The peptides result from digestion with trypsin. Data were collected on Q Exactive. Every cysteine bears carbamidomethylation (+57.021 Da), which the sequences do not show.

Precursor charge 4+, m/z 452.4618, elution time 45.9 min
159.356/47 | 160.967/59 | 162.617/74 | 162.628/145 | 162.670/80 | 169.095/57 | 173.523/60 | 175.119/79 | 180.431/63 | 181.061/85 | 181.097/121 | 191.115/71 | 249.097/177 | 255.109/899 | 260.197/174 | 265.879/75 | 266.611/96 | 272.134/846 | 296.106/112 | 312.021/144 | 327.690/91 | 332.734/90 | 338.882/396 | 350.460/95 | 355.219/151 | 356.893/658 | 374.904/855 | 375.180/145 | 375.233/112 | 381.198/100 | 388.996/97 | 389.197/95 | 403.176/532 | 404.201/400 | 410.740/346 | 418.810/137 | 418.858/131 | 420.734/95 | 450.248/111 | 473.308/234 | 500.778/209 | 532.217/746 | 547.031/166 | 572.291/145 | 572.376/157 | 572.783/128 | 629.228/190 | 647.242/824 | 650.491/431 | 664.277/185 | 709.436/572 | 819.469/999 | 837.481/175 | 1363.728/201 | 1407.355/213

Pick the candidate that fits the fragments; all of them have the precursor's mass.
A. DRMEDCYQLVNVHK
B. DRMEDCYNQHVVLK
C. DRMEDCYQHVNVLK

Candidate C: DRMEDCYQHVNVLK. Number of matched b and y ions: 9 for A, 8 for B and 12 for C.

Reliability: 0.99
Peak annotations:
255.109  b2-NH3
260.197  y2
266.611  b4^2
272.134  b2
355.219  y6^2
375.180  a3
403.176  b3
410.740  y7-NH3^2
450.248  int HVNV
473.308  y4
500.778  y8^2
532.217  b4
572.291  y9-NH3^2
572.376  y5
629.228  b5-H2O
647.242  b5
709.436  y6
837.481  y7